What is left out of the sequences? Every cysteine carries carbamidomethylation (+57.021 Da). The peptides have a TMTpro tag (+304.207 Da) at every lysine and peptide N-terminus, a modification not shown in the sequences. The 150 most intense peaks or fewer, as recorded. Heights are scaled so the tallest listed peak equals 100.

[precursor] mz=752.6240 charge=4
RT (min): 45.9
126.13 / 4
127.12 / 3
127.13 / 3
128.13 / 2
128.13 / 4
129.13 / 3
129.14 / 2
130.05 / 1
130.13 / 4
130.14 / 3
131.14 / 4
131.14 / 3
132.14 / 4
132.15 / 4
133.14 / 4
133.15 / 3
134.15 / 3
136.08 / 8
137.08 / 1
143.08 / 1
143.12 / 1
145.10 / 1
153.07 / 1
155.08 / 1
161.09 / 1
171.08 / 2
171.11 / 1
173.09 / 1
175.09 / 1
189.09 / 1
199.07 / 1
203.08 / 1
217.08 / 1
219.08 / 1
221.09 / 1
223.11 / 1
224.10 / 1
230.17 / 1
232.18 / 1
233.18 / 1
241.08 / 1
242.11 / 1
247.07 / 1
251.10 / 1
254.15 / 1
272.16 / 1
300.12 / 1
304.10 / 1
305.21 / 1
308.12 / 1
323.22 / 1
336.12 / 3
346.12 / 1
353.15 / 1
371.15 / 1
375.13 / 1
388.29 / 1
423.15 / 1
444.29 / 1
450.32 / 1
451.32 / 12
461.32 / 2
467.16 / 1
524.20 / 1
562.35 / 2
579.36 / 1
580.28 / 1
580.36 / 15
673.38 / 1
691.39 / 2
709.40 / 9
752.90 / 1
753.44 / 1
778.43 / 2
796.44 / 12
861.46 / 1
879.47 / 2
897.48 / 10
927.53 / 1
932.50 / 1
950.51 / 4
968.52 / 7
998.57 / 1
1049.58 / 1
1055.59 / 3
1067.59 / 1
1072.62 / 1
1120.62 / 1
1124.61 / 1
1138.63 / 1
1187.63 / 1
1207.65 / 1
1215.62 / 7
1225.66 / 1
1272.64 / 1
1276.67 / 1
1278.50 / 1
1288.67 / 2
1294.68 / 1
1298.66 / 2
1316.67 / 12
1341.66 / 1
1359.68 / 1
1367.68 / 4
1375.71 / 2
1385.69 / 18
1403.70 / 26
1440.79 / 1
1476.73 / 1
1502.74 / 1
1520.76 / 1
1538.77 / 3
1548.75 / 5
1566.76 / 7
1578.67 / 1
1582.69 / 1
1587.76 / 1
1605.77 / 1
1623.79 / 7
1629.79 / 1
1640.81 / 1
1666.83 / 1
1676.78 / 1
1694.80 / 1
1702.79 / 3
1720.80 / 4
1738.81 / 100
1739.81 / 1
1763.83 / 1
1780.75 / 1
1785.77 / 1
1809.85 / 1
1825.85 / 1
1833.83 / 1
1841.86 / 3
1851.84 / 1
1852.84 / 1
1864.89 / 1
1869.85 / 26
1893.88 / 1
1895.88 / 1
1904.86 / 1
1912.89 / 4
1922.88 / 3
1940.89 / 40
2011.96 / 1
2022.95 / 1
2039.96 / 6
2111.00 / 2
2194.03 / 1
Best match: RPGPSQAGCTSYGDMAVATSEEK [99%]
Mods: only the fixed ones
Chemical formula: C113[13C]14H205N31[15N]4O44S2
Monoisotopic mass: 3006.4672 Da
Residues the ladder does not order: P2-Q6
Peak labels: 1738.81 -> b14; 1940.89 -> b16; 1869.85 -> b15; 1403.70 -> b11; 1385.69 -> b11-H2O; 580.36 -> y2; 451.32 -> y1; 1316.67 -> b10; 796.44 -> y4; 897.48 -> y5; 709.40 -> y3; 136.08 -> Y immonium; 1566.76 -> b12; 1215.62 -> b9; 968.52 -> y6; 1623.79 -> b13; 2039.96 -> b17; 1548.75 -> b12-H2O; 1367.68 -> y10-NH3; 1912.89 -> a16; 132.15 -> reporter ion; 1720.80 -> b14-H2O; 130.13 -> reporter ion; 131.14 -> reporter ion; 126.13 -> reporter ion; 132.14 -> reporter ion; 950.51 -> y6-H2O; 128.13 -> reporter ion; 133.14 -> reporter ion; 127.13 -> reporter ion; 127.12 -> reporter ion; 133.15 -> reporter ion; 130.14 -> reporter ion; 131.14 -> reporter ion; 134.15 -> reporter ion; 336.12 -> YGD internal; 129.13 -> reporter ion; 1922.88 -> b16-H2O; 1055.59 -> b8; 1841.86 -> a15; 1538.77 -> a12; 691.39 -> y3-H2O; 562.35 -> y2-H2O; 1375.71 -> a11; 778.43 -> y4-H2O; 461.32 -> b1; 2111.00 -> b18; 128.13 -> reporter ion; 129.14 -> reporter ion; 1298.66 -> b10-H2O; 171.08 -> TS-H2O internal; 879.47 -> y5-H2O; 1288.67 -> a10; 998.57 -> b7; 1067.59 -> y7; 189.09 -> TS internal; 143.12 -> AV-CO internal; 1049.58 -> y7-H2O; 423.15 -> SYGD internal; 171.11 -> AV internal; 305.21 -> intact tag; 217.08 -> SE internal; 2011.96 -> a17; 1187.63 -> a9; 173.09 -> AT internal; 1739.81 -> b14 iso1; 927.53 -> b6; 1605.77 -> b13-H2O; 137.08 -> Y immonium iso1; 242.11 -> GPS internal; 1851.84 -> b15-H2O; 1852.84 -> b15-H2O iso1; 161.09 -> TS-CO internal; 145.10 -> AT-CO internal; 199.07 -> SE-H2O internal; 224.10 -> GPS-H2O internal; 223.11 -> SY-CO internal; 375.13 -> GDMA internal; 203.08 -> MA internal; 251.10 -> SY internal; 254.15 -> VAT-H2O internal; 155.08 -> PG internal; 175.09 -> MA-CO internal; 272.16 -> VAT internal; 2194.03 -> b19-H2O; 1120.62 -> y8-H2O; 304.10 -> GDM internal; 1138.63 -> y8; 219.08 -> DM-CO internal; 247.07 -> DM internal; 1587.76 -> y12-NH3; 308.12 -> SYG internal; 221.09 -> YG internal; 346.12 -> SEE internal; 467.16 -> YGDM internal

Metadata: The biological source of the sample is Rattus norvegicus. Recorded for this sample: material: hippocampus; time: young adult (8 weeks old at start); tmt mix: ethanol gavage and water gavage rats; fraction: 18. Proteolysis was carried out with trypsin. The data come from Q Exactive HF.